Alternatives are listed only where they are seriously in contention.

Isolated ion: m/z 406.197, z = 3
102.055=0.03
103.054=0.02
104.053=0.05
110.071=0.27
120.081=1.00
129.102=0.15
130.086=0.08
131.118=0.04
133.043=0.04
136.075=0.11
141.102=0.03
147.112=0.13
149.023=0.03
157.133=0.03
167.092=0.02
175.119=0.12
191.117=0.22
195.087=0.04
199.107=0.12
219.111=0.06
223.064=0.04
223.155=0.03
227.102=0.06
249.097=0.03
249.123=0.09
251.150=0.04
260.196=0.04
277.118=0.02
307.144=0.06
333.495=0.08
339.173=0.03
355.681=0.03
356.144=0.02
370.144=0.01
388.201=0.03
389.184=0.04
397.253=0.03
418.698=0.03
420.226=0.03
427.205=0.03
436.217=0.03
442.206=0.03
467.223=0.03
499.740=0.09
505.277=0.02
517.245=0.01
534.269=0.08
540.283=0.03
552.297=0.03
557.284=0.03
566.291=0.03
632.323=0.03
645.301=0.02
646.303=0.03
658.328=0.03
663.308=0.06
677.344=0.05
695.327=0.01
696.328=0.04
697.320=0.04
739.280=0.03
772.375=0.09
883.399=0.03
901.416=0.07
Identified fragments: 147.112 (y1) | 260.196 (y2) | 397.253 (y3) | 557.284 (y4) | 658.328 (y5) | 772.375 (y6) | 901.416 (y7) | 499.740 (y8 2+) | 333.495 (y8 3+) | 219.111 (b2) | 129.102 (y1-H2O) | 130.086 (y1-NH3) | 883.399 (y7-H2O) | 442.206 (y7-H2O 2+) | 191.117 (a2) | 199.107 (PE-CO internal) | 223.155 (HL-CO internal) | 227.102 (PE internal) | 251.150 (HL internal) | 739.280 (PENTC[Carbamidomethyl]H internal) | 102.055 (immonium E) | 110.071 (immonium H) | 120.081 (immonium F) | 133.043 (immonium C(cam))
Match: FAPENTC[Carbamidomethyl]HLK
Confidence in the match: almost certain, 99%
Modified residues: carbamidomethylation on C7 | Chemical formula: C53H81N15O16S | Calculated mass: 1215.5706 Da | Backbone bonds with an ion: 8 of 9 | Protein match: Inositol 1,4,5-trisphosphate receptor-interacting protein-like 1 (ITPRIPL1, Q6GPH6) | Protein positions: 412-421 | Protein's organism: Homo sapiens

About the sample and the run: Origin (species): Homo sapiens. Sample conditions: material: ejaculated spermatozoa. Digestion: trypsin. Fragmentation = HCD.